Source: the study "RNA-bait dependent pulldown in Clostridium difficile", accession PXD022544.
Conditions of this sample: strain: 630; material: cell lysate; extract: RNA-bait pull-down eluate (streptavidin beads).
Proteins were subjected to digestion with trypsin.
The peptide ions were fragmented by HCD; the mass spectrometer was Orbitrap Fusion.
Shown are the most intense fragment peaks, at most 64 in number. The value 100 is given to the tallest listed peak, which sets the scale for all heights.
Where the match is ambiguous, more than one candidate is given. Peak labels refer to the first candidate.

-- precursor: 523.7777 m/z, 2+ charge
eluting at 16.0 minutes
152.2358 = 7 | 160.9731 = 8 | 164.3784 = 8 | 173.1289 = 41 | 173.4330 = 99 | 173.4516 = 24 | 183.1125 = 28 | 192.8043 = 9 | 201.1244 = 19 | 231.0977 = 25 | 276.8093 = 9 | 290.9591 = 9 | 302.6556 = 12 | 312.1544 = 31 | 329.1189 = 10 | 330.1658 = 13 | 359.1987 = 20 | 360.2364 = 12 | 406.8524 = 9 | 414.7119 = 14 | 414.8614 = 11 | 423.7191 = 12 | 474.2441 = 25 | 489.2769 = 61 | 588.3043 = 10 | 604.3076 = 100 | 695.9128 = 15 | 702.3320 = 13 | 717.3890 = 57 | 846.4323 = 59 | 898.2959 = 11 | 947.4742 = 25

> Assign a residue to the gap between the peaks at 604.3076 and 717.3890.
The distance between the peaks is 113.0814, which fits the residue mass of leucine or isoleucine (L/I), 113.0841.

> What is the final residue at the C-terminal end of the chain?
Arginine [R].

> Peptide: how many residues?
It has 9 residues.

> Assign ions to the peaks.
y3 +KGR = 360.2364, y4 +E = 489.2769, y5 +D = 604.3076, y5++ = 302.6556, y6 +I = 717.3890, y6++ = 359.1987, y7 +E = 846.4323, y7++ = 423.7191, y8 +T = 947.4742, y8++ = 474.2441, b2 +VT = 201.1244, b3 +E = 330.1658, y7-H2O++ = 414.7119, b2-H2O = 183.1125, b3-H2O = 312.1544, a2 = 173.1289, internal-TE = 231.0977

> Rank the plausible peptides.
VTEIDEKGR [almost certain, 99%]